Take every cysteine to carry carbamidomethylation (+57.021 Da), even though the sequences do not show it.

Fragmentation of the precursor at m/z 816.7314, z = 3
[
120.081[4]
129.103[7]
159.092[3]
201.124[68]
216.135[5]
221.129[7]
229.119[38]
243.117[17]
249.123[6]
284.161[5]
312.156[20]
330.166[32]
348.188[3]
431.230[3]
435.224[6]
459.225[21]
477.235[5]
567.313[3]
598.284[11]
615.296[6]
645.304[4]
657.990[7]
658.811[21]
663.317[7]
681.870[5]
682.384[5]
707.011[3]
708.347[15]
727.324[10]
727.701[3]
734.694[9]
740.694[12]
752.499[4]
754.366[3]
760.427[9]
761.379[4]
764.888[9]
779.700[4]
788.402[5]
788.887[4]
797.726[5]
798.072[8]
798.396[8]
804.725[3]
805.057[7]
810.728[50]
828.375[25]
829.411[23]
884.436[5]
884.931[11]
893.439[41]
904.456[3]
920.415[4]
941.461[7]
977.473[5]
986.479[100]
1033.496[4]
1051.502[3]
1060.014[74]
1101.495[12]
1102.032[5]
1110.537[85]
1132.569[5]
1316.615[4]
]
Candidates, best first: {"DLTFWQELVSKCLTEYSSNK": "confident"}
Modifications: only the fixed ones; Elemental formula: C109H166N26O36S; Mass error: +1.8 ppm; Backbone bonds with an ion: 16 of 19; Order not shown by the fragments: D1-L2, S18-K20
Annotation: y16(2+) at 986.479 | y18(2+) at 1110.537 | y17(2+) at 1060.014 | a2 at 201.124 | parent-H2O(3+) at 810.728 | y15(2+) at 893.439 | b2 at 229.119 | b3 at 330.166 | y7 at 828.375 | y14(2+) at 829.411 | y11(2+) at 658.811 | b4-H2O at 459.225 | b3-H2O at 312.156 | y12(2+) at 708.347 | y18(3+) at 740.694 | y9 at 1101.495 | y5 at 598.284 | y15-NH3(2+) at 884.931 | y6 at 727.324 | y13(2+) at 764.888 | internal-TF-CO at 221.129 | y8 at 941.461 | b5 at 663.317 | y1-H2O at 129.103 | internal-TF at 249.123 | y10(2+) at 615.296 | y4 at 435.224 | y16-H2O(2+) at 977.473 | y15-H2O(2+) at 884.436 | y18-NH3(2+) at 1102.032 | b9 at 1132.569 | internal-SK at 216.135 | b4 at 477.235 | b5-H2O at 645.304 | b7 at 920.415 | b8 at 1033.496 | y11 at 1316.615 | Imm-F at 120.081 | y17-NH3(2+) at 1051.502 | y3 at 348.188 | b12(2+) at 754.366 | Imm-W at 159.092 | y17(3+) at 707.011

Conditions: The sample: run type: standard. Fragmentation: HCD. Sample: chemically synthesised peptides.